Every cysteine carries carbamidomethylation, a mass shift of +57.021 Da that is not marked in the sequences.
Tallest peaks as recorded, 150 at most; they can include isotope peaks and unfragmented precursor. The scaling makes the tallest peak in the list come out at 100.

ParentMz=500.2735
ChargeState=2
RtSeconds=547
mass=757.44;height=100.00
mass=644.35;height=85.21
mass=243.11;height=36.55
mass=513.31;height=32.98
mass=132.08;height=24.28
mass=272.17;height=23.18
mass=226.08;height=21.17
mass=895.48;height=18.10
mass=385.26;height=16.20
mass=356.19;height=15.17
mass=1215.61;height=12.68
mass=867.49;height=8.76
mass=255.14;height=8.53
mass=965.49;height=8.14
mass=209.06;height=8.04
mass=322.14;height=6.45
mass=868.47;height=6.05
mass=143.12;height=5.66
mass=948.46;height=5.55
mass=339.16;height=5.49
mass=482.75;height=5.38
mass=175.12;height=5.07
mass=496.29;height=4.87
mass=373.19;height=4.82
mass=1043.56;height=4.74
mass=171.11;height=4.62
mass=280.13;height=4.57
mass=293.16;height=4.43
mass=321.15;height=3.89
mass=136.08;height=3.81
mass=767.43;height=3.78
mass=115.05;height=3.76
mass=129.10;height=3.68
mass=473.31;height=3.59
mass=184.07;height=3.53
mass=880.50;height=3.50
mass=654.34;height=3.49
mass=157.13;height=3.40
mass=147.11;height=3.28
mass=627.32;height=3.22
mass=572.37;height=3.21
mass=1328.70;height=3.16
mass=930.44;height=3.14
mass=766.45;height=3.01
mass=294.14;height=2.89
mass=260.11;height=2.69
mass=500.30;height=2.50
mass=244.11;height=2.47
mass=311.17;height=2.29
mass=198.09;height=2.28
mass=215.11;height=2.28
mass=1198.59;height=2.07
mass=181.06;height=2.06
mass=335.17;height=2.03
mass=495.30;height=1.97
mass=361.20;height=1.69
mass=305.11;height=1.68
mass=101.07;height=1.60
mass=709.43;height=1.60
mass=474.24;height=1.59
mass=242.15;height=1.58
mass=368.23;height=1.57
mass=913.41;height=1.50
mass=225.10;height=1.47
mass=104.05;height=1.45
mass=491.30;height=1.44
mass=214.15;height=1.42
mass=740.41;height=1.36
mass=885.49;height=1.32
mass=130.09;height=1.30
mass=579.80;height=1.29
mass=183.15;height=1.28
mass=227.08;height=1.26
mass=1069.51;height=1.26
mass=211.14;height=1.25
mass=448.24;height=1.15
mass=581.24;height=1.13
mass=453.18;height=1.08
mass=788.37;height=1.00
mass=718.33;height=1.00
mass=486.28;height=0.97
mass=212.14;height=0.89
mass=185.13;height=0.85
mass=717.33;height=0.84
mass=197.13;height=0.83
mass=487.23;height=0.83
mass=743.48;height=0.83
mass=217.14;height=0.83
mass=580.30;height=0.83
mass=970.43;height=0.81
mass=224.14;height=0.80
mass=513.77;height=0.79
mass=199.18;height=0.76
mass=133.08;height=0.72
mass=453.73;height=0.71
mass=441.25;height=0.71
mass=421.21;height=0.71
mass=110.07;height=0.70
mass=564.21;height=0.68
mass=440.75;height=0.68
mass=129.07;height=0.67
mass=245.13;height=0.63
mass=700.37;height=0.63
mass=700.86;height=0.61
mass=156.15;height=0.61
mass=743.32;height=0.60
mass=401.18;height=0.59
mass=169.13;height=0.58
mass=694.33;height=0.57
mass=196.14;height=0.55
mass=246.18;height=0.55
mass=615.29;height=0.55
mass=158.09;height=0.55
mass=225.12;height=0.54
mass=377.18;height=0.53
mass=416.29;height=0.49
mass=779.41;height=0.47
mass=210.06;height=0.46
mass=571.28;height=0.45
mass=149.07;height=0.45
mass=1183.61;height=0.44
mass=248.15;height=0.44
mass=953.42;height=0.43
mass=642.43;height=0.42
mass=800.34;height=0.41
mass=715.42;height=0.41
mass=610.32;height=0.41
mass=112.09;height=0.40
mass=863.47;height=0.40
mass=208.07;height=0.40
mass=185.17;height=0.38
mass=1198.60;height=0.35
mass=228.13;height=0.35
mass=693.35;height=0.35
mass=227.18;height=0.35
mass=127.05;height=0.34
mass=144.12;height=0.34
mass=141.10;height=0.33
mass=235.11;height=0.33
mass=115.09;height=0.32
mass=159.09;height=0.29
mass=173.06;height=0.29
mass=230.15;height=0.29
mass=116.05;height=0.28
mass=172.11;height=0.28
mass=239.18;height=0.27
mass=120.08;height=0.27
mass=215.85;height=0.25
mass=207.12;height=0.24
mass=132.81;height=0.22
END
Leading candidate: NQLMQLPR
Match probability: 99%
Chemical formula: C42H74N14O12S
Monoisotopic mass: 998.5331 Da
Precursor error: -0.7 ppm
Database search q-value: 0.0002
Neutral mass: 998.532 Da
Assignments: immonium Q = 101.07; immonium M = 104.05; immonium R-NH3 = 112.09; y1-NH3 = 158.09; y1 = 175.12; LP-CO internal = 183.15; LP internal = 211.14; QL-CO internal = 214.15; a2 = 215.11; LM-CO internal = 217.14; b2-H2O = 225.10; b2-NH3 = 226.08; b2-NH3 M+1 = 227.08; QL internal = 242.15; b2 = 243.11; b2 M+1 = 244.11; LM internal = 245.13; y2-NH3 = 255.14; MQ internal = 260.11; y2 = 272.17; b3-NH3 = 339.16; b3 = 356.19; y3-NH3 = 368.23; QLM internal = 373.19; y3 = 385.26; LMQL internal = 486.28; b4 = 487.23; y4-H2O = 495.30; y4-NH3 = 496.29; y4 = 513.31; b5 = 615.29; y5-NH3 = 627.32; y5 = 644.35; y6-NH3 = 740.41; y6 = 757.44; y7-NH3 = 868.47; y7 = 885.49

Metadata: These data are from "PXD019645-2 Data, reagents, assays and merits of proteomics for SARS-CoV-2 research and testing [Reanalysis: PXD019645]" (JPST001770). Digestion enzyme: trypsin. Run on Orbitrap Fusion Lumos.